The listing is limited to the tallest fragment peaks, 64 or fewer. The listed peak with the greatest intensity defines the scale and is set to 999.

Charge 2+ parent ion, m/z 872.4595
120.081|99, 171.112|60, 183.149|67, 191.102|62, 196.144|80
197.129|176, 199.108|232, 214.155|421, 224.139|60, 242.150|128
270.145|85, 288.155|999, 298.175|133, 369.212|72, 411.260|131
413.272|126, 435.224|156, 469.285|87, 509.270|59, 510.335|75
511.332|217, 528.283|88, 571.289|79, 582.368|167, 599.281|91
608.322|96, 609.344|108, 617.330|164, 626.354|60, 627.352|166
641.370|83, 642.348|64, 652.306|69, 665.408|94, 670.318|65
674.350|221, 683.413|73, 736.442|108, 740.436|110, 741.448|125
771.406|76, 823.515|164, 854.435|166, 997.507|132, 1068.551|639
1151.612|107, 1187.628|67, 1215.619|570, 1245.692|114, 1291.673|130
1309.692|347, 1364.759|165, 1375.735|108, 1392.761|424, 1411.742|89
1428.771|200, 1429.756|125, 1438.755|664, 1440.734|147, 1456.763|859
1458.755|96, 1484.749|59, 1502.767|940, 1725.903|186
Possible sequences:
  QIPEM(+15.99)ARLPSVAFPTA (0.90)
Mods: oxidation on M5
Bonds covered: 4 of 15
Source protein: Neurogenic locus notch homolog protein 2 (NOTCH2, Q04721)
Protein positions: 2341-2356
Protein's organism: Homo sapiens
Order not shown by the fragments: Q1-I2, P3-A12, T15-A16
Explained peaks:
- 120.081: immonium F
- 171.112: internal-VA
- 191.102: y2
- 199.108: internal-PT
- 214.155: a2
- 224.139: b2-18
- 242.150: b2
- 270.145: y3-18
- 288.155: y3
- 298.175: internal-LPS
- 435.224: y4
- 674.350: y7-18
- 771.406: y8-18
- 1245.692: b12-64
- 1291.673: b12-18
- 1309.692: b12
- 1392.761: b13-64
- 1428.771: a13
- 1438.755: b13-18
- 1456.763: b13
- 1484.749: y14-18
- 1502.767: y14

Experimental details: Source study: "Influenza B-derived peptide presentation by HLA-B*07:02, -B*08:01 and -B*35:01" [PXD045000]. Source organism: Homo sapiens. Sample details: strain: C1R.B*07:02; material: B-lymphoblastoid cells; genotype: transfected with HLA-B*07:02; treatment: uninfected; extract: HLA class I peptides immunopurified with W6/32 antibody; fraction: pool 9. The experiment did not involve protease digestion of the sample. Acquisition instrument: Q Exactive.